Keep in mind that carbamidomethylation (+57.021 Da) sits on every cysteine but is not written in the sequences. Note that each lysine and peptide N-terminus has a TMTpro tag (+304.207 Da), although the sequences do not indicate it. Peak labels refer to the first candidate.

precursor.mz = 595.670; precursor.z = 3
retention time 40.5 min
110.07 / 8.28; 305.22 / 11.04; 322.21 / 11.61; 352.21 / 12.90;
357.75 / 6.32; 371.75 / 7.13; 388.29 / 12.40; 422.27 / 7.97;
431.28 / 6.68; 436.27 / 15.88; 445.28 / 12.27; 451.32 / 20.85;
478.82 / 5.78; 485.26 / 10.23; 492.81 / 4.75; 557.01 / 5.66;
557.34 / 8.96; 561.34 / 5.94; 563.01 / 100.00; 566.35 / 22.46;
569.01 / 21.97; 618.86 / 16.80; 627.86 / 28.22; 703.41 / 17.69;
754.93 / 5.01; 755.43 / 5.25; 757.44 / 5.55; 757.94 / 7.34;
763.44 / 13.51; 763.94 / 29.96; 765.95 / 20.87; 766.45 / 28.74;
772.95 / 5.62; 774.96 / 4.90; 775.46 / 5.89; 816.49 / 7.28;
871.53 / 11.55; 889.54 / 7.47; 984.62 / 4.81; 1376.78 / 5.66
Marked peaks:
451.32  y1
566.35  y2
703.41  y3
352.21  y3^2+
816.49  y4
485.26  b5^2+
322.21  b3-H3PO4^2+
371.75  b4-H3PO4^2+
871.53  b5-H3PO4
436.27  b5-H3PO4^2+
984.62  b6-H3PO4
492.81  b6-H3PO4^2+
561.34  b7-H3PO4^2+
618.86  b8-H3PO4^2+
563.01  precursor-H3PO4^3+
110.07  imm H
305.22  intact tag
Interpretation: RLS(ph)VEIHDK, very high
Molecular formula: C63[13C]14H132N17[15N]4O24P | Calculated monoisotopic mass: 1783.9843 Da | Share of listed intensity explained: 52% | Backbone bonds with an ion: 4 of 8 | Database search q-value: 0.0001 | Protein: Potassium channel subfamily K member 10 (Kcnk10, Q8BUW1) | Precursor neutral mass: 1783.988 Da

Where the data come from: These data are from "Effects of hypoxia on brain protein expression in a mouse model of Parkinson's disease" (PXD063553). Source species: Mus musculus. Substantia nigra lysed in urea/SDS EPPS buffer, reduced, alkylated, SP3 cleanup, Lys-C/trypsin digestion, TMTpro labelling and pooling; Fe-NTA phosphopeptide enrichment, flow-through for total proteome with basic reversed-phase fractionation; Orbitrap Fusion Lumos/Eclipse LC-MS/MS. Experimental condition: strain: C57BL/6J; material: substantia nigra; extract: phosphopeptide enrichment (Fe-NTA); method: TMTpro multiplex, Orbitrap LC-MS/MS; mixed conditions: alpha-synuclein monomer or preformed fibril injection, normoxia (21% oxygen) or hypoxia (11% oxygen). Enzymatic digestion was performed using trypsin. Ion dissociation was performed by HCD.